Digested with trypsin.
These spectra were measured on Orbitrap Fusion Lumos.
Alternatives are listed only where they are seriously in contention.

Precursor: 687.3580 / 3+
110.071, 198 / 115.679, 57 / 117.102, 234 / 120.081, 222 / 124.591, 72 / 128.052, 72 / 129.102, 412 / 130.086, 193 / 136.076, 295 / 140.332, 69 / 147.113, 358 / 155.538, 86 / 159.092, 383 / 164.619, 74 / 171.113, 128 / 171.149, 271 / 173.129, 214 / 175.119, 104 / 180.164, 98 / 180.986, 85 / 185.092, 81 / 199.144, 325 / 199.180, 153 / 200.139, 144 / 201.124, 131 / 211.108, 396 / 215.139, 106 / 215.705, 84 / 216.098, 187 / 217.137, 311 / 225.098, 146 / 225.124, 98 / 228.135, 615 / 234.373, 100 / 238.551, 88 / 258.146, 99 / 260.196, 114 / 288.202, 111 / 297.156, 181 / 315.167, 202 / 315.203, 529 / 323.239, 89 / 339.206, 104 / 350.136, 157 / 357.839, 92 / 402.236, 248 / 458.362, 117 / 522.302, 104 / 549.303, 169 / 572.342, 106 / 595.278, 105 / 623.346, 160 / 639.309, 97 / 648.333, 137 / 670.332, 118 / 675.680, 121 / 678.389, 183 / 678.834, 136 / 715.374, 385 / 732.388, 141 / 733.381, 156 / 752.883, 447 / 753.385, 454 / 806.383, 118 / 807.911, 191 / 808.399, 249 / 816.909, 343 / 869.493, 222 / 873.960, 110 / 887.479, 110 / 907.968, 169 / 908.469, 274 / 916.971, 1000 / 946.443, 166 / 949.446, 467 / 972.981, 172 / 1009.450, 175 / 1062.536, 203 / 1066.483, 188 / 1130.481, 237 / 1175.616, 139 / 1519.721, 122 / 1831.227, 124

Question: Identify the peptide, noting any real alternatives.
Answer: VQSLQGSDM[Oxidation]ARWLGLSPAK
Estimated probability: 99%

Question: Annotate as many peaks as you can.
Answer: 916.97 = y17++, 228.14 = b2+, 315.20 = y3+, 753.39 = y14++ M+1, 752.88 = y14++, 129.10 = y1-H2O+, 211.11 = b2-NH3+, 715.37 = y13-H2O++, 159.09 = immonium W, 147.11 = y1+, 816.91 = y15++, 908.47 = y17-H2O++ M+1, 808.40 = y15-NH3++, 402.24 = y4+, 315.17 = b3+, 130.09 = y1-NH3+, 807.91 = y15-H2O++, 216.10 = QS internal, 297.16 = b3-H2O+, 907.97 = y17-H2O++, 623.35 = y11++, 200.14 = a2+, 201.12 = y2-NH3+, 171.11 = LG internal, 572.34 = y6+, 258.15 = GLS internal, 185.09 = SP internal

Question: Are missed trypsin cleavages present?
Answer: Yes, 1; the enzyme did not cut after R11.

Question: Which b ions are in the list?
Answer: b2 and b3.

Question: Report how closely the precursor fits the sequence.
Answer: theoretical_mz=687.3580; error=+0.1 ppm.

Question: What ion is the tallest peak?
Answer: Ion: y17++. m/z: 916.971. Corresponds to the last 17 residues (SLQGSDMARWLGLSPAK), charge 2+.